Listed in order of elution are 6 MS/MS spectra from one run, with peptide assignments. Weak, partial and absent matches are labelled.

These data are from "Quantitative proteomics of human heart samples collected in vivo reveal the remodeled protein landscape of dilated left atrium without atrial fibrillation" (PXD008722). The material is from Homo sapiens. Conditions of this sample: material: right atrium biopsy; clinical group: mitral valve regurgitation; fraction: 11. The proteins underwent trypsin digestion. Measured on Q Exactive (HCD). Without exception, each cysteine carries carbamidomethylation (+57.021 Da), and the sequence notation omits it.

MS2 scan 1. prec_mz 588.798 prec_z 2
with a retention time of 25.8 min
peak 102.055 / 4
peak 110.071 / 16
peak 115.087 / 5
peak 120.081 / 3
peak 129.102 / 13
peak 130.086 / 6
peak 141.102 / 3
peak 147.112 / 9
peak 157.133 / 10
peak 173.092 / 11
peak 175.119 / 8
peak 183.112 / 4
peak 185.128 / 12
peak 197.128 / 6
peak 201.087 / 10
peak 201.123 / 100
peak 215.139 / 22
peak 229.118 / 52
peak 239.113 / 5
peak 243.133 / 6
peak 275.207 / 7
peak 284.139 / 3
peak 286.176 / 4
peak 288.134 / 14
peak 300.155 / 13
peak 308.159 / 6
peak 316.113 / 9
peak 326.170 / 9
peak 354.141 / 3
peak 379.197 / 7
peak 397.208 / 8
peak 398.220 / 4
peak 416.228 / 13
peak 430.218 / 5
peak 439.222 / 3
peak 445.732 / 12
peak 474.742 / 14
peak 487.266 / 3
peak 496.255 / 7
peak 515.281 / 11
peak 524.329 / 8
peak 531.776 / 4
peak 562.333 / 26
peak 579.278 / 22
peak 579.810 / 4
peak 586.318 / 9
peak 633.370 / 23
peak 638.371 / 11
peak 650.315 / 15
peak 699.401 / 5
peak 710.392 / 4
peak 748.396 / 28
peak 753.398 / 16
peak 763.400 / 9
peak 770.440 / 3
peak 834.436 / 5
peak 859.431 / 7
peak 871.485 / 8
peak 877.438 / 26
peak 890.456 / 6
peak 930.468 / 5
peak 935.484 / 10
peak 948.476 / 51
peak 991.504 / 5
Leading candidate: DLAEDAPW[Trp->Kynurenin]KK
Assignment confidence: good, 90%
Peaks accounted for: 147.11 = y1, 275.21 = y2, 562.33 = y4, 633.37 = y5, 748.40 = y6, 877.44 = y7, 439.22 = y7 2+, 948.48 = y8, 474.74 = y8 2+, 229.12 = b2, 300.16 = b3, 129.10 = y1-H2O, 130.09 = y1-NH3, 859.43 = y7-H2O, 430.22 = y7-H2O 2+, 930.47 = y8-H2O, 201.12 = a2, 157.13 = int. LA-CO, 173.09 = int. AE-CO, 185.13 = int. LA, 201.09 = int. AE, 288.13 = int. PW[Trp->Kynurenin], 316.11 = int. AED, 416.23 = int. PW[Trp->Kynurenin]K, 487.27 = int. APW[Trp->Kynurenin]K, 102.06 = immonium E

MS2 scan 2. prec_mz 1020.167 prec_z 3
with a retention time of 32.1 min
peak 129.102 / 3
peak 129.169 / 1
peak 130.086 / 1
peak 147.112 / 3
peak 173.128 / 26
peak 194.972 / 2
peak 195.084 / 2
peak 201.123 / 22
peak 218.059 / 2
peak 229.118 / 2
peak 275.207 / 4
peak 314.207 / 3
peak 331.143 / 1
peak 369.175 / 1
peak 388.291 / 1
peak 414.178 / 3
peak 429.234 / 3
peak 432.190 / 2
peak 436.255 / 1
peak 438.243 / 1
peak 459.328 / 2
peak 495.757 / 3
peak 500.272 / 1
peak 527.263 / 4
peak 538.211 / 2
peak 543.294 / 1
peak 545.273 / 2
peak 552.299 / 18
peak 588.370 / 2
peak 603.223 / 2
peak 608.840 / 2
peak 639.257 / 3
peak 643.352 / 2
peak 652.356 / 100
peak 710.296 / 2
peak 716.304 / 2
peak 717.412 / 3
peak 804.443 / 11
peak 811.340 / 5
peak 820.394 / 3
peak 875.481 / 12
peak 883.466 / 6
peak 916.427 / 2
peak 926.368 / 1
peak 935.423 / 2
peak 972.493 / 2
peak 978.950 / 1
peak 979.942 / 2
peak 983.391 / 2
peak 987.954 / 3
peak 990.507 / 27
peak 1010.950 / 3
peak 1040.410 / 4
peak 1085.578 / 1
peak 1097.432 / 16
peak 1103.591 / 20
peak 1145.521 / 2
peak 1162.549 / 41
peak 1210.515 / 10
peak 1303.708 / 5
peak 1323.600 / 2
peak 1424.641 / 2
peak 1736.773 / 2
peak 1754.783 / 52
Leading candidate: ALMDEVVKATSRGCITIIGGGDTATCCAK with an M+3 precursor
Assignment confidence: good, 90%
Peaks accounted for: 147.11 = y1, 538.21 = y4, 639.26 = y5, 710.30 = y6, 811.34 = y7, 926.37 = y8, 983.39 = y9, 1040.41 = y10, 1097.43 = y11, 1210.52 = y12, 1323.60 = y13, 1424.64 = y14, 1754.78 = y17, 129.10 = y1-H2O, 130.09 = y1-NH3, 201.12 = y2-NH3, 1736.77 = y17-H2O, 331.14 = int. GCI, 432.19 = int. GCIT

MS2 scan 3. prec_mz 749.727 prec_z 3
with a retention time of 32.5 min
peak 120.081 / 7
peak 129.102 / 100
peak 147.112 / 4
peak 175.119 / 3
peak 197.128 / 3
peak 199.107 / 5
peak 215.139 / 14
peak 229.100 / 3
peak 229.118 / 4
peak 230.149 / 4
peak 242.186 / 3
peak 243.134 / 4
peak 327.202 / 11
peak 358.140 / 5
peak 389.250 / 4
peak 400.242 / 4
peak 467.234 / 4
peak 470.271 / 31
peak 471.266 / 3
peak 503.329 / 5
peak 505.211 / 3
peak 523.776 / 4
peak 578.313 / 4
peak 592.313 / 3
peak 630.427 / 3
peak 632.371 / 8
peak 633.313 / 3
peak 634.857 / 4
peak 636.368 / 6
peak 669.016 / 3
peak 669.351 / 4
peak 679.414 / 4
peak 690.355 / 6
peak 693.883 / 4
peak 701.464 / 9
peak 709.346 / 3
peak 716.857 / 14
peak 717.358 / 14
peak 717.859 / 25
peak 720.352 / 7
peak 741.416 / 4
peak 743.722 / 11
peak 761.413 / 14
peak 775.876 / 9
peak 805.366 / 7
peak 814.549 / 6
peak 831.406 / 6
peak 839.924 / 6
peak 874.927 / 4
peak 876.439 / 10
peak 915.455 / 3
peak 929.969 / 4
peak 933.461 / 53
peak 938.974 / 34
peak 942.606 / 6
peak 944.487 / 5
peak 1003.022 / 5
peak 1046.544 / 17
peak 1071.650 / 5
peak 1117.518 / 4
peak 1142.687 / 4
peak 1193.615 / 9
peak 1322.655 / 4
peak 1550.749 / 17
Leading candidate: ELKPTKPMQ[Deamidated]FLGDEETVRK
Assignment confidence: firm, 99%
Peaks accounted for: 147.11 = y1, 503.33 = y4, 632.37 = y5, 761.41 = y6, 876.44 = y7, 933.46 = y8, 467.23 = y8 2+, 1046.54 = y9, 523.78 = y9 2+, 1193.62 = y10, 1322.66 = y11, 1550.75 = y13, 775.88 = y13 2+, 839.92 = y14 2+, 938.97 = y16 2+, 1003.02 = y17 2+, 669.02 = y17 3+, 243.13 = b2, 129.10 = y1-H2O, 915.46 = y8-H2O, 831.41 = y14-NH3 2+, 929.97 = y16-H2O 2+, 679.41 = b6-H2O, 592.31 = b10-H2O 2+, 215.14 = a2, 743.72 = parent-H2O 3+, 199.11 = int. PT, 229.10 = int. PM, 230.15 = int. TK, 242.19 = int. LK, 327.20 = int. KPT, 358.14 = int. PMQ[Deamidated], 505.21 = int. PMQ[Deamidated]F, 120.08 = immonium F, 669.35 = y17 3+ 13C

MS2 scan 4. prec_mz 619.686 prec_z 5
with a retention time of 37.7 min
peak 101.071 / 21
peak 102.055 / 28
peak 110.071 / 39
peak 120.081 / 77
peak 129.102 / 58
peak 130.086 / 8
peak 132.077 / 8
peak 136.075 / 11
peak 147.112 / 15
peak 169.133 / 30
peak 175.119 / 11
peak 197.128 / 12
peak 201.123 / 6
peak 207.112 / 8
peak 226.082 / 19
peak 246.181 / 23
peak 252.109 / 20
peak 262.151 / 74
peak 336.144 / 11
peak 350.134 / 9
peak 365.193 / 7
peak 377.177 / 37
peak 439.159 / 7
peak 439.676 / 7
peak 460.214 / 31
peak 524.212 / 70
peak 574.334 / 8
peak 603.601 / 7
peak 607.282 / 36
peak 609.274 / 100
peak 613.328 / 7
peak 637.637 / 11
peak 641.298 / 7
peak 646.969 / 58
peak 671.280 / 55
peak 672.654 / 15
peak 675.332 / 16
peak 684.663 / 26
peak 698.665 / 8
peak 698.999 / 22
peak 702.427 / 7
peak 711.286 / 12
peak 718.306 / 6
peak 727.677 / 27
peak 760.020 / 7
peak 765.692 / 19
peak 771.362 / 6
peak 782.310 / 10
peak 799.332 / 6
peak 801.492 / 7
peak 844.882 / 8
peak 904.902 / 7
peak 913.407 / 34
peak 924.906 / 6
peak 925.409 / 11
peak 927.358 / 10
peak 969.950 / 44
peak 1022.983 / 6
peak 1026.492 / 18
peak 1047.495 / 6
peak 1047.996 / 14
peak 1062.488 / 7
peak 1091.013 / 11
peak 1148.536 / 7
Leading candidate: HNLCGESEKEQIREDILENQFM[Oxidation]DSR with an M+1 precursor
Assignment confidence: firm, 98%
Peaks accounted for: 175.12 = y1, 262.15 = y2, 377.18 = y3, 524.21 = y4, 671.28 = y5, 336.14 = y5 2+, 799.33 = y6, 1148.54 = y18 2+, 252.11 = b2, 365.19 = b3, 711.29 = b6, 927.36 = b8, 913.41 = b15 2+, 609.27 = b15 3+, 969.95 = b16 2+, 646.97 = b16 3+, 1026.49 = b17 2+, 684.66 = b17 3+, 1091.01 = b18 2+, 727.68 = b18 3+, 765.69 = b19 3+, 460.21 = y4-CH4SO, 607.28 = y5-CH4SO, 782.31 = y6-NH3, 904.90 = b15-NH3 2+, 101.07 = immonium Q, 102.06 = immonium E, 110.07 = immonium H, 120.08 = immonium F

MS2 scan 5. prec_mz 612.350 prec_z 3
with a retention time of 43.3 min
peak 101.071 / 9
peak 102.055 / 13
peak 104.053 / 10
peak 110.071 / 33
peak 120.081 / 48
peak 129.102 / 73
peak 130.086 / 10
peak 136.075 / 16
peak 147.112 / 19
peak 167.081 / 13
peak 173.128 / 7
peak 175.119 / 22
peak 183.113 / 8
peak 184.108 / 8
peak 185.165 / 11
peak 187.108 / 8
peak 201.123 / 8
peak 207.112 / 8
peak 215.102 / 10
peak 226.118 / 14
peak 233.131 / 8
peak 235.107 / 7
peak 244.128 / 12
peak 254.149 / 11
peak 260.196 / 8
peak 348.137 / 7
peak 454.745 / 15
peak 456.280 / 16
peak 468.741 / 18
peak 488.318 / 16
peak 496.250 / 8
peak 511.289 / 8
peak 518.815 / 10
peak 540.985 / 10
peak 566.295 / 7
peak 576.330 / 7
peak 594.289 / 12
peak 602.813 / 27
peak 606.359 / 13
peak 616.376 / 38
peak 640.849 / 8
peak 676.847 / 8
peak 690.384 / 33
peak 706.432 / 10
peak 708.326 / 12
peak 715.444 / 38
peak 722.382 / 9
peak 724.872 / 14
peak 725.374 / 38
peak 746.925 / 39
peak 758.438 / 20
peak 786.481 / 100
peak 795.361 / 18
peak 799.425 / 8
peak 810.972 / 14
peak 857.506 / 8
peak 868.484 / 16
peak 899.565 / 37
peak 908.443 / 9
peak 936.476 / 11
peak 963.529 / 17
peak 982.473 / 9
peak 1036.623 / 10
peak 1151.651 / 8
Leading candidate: VDKLVEDHLAVQSLIR
Assignment confidence: firm, 99%
Peaks accounted for: 175.12 = y1, 488.32 = y4, 616.38 = y5, 715.44 = y6, 786.48 = y7, 899.57 = y8, 1036.62 = y9, 518.82 = y9 2+, 1151.65 = y10, 576.33 = y10 2+, 640.85 = y11 2+, 690.38 = y12 2+, 746.93 = y13 2+, 810.97 = y14 2+, 540.99 = y14 3+, 868.48 = y15 2+, 215.10 = b2, 456.28 = b4, 799.43 = b7, 936.48 = b8, 468.74 = b8 2+, 187.11 = a2, 173.13 = int. SL-CO, 183.11 = int. SL-H2O, 201.12 = int. SL, 244.13 = int. DK, 101.07 = immonium Q, 102.06 = immonium E, 110.07 = immonium H

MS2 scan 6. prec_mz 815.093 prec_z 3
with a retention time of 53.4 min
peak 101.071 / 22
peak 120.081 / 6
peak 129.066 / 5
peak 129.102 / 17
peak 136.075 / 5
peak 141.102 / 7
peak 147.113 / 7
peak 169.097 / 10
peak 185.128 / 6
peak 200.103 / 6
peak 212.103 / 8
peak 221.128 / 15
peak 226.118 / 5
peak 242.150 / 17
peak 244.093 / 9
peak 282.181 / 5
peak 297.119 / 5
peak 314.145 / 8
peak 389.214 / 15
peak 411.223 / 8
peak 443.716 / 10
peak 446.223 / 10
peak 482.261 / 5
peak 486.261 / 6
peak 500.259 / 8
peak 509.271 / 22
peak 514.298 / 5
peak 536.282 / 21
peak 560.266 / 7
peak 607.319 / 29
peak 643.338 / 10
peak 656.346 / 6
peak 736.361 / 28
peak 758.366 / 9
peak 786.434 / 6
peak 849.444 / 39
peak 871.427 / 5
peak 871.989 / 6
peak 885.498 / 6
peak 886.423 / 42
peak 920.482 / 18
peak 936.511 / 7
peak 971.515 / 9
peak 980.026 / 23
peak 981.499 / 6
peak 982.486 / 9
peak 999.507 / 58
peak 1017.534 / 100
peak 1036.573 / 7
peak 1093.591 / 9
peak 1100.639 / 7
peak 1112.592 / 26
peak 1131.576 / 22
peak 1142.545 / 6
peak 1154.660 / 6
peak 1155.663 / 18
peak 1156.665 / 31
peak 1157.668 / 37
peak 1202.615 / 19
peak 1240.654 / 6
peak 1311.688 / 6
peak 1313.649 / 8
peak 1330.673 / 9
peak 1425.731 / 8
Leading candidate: IQGTLEDQ[Deamidated]IISANPLLEAFGNAK
Assignment confidence: speculative, 30%
Also possible: IQ[Deamidated]GTLEDQIISANPLLEAFGNAK (speculative, 15%)
The site of the modification is ambiguous.
Peaks accounted for for the first candidate: 147.11 = y1, 389.21 = y4, 536.28 = y5, 607.32 = y6, 736.36 = y7, 849.44 = y8, 242.15 = b2, 999.51 = b9, 1112.59 = b10, 129.10 = y1-H2O, 101.07 = immonium Q, 120.08 = immonium F